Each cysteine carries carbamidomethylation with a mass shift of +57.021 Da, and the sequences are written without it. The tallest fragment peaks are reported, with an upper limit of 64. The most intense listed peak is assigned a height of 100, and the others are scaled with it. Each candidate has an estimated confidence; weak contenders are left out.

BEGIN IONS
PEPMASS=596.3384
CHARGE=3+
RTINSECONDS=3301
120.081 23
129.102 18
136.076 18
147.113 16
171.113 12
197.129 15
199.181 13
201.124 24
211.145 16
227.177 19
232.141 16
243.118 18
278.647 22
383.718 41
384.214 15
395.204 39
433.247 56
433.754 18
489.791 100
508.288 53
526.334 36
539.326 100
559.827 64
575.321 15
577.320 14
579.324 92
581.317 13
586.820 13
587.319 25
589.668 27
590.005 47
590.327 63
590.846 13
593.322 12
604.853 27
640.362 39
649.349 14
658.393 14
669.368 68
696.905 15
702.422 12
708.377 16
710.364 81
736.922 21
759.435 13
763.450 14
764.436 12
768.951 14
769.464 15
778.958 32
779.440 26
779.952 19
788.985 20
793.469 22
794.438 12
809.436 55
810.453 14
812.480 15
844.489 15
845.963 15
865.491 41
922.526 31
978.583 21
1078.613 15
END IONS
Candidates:
- SRSGAPLPVLVMALYGR | very strong
Calculated mass: 1785.9924 Da | Precursor mass error: +0.6 ppm | Matched intensity: 59% | Neutral mass: 1785.993 Da
Peak identities: 489.79 [b10^2] | 539.33 [b11^2] | 579.32 [y5] | 710.36 [y6] | 669.37 [b7] | 559.83 [y10^2] | 590.33 [precursor-H2O^3] | 433.25 [b9^2] | 809.44 [y7] | 508.29 [y4] | 865.49 [b9] | 383.72 [b8^2] | 640.36 [b13^2] | 395.20 [y3] | 922.53 [y8] | 604.85 [b12^2] | 278.65 [b6^2] | 978.58 [b10] | 136.08 [Y immonium] | 211.15 [internal PL] | 232.14 [y2] | 696.91 [b14^2] | 197.13 [internal PV]

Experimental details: Conditions of this sample: run type: standard. Peptide fragmentation: HCD. Material: synthetic peptides.